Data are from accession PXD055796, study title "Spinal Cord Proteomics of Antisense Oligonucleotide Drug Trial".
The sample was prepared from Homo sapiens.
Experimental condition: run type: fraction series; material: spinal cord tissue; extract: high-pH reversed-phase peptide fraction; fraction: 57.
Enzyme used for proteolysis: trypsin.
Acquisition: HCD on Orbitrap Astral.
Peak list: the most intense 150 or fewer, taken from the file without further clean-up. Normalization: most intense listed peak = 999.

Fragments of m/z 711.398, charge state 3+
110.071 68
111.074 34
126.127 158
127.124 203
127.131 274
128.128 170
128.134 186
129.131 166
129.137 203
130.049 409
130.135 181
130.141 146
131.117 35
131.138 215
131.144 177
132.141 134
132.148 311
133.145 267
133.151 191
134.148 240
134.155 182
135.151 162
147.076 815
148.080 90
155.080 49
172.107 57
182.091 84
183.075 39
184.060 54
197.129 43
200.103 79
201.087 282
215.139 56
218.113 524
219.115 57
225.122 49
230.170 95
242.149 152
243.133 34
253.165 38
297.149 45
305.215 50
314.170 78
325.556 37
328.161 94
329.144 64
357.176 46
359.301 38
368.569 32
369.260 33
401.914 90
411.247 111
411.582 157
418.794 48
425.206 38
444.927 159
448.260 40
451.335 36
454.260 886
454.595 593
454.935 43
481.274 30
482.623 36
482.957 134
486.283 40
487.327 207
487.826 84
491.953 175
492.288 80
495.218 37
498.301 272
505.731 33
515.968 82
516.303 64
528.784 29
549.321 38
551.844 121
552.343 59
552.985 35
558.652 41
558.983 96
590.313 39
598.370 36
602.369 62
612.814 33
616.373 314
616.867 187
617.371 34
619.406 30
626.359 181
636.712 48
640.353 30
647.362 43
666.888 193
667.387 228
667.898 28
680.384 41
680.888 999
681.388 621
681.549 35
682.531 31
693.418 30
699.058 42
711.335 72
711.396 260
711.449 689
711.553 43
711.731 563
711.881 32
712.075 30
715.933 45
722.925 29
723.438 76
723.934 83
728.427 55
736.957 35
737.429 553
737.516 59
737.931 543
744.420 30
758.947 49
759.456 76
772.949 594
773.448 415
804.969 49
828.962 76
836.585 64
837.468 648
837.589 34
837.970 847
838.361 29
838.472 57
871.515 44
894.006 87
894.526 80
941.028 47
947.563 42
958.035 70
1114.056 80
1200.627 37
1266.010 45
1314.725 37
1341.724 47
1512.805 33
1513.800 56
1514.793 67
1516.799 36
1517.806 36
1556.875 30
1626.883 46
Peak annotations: 147.08 is y1; 218.11 is y2; 737.52 is b1; 369.26 is b1^2; 836.59 is b2; 418.79 is b2^2; 487.33 is b3^2; 551.84 is b4^2; 616.37 is b5^2; 680.89 is b6^2; 737.43 is b7^2; 772.95 is b8^2; 837.47 is b9^2; 894.01 is b10^2; 958.04 is b11^2; 200.10 is y2-H2O; 201.09 is y2-NH3; 328.16 is y3-H2O; 329.14 is y3-NH3; 728.43 is b7-H2O^2; 828.96 is b9-NH3^2; 711.40 is precursor^3; 215.14 is internal-EI-CO; 225.12 is internal-EI-H2O; 242.15 is internal-LQ; 243.13 is internal-EI; 314.17 is internal-EIA; 495.22 is internal-VHEE; 110.07 is immonium H; 305.22 is whole tag; 126.13 is tag reporter; 127.12 is tag reporter; 127.13 is tag reporter; 128.13 is tag reporter; 128.13 is tag reporter; 129.13 is tag reporter; 129.14 is tag reporter; 130.14 is tag reporter; 130.14 is tag reporter; 131.14 is tag reporter; 131.14 is tag reporter; 132.14 is tag reporter; 132.15 is tag reporter; 133.15 is tag reporter; 133.15 is tag reporter; 134.15 is tag reporter; 134.16 is tag reporter; 135.15 is tag reporter; 148.08 is y1+i; 219.12 is y2+i; 487.83 is b3^2+i; 552.34 is b4^2+i; 681.39 is b6^2+i; 711.73 is precursor^3+i; 737.93 is b7^2+i; 773.45 is b8^2+i; 837.59 is b2+i; 837.97 is b9^2+i; 838.47 is b9^2+2i
Top hit: (tmtpro)-K(tmtpro)VHEEEIAELQAQ
Probability correct: 99%
Lower-ranked matches: nothing close
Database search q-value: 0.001 | Protein: Neurofilament light polypeptide (NEFL, P07196) | Position in protein: 225-237 | Measured neutral mass: 2131.172 Da | Termini: one end was not made by the enzyme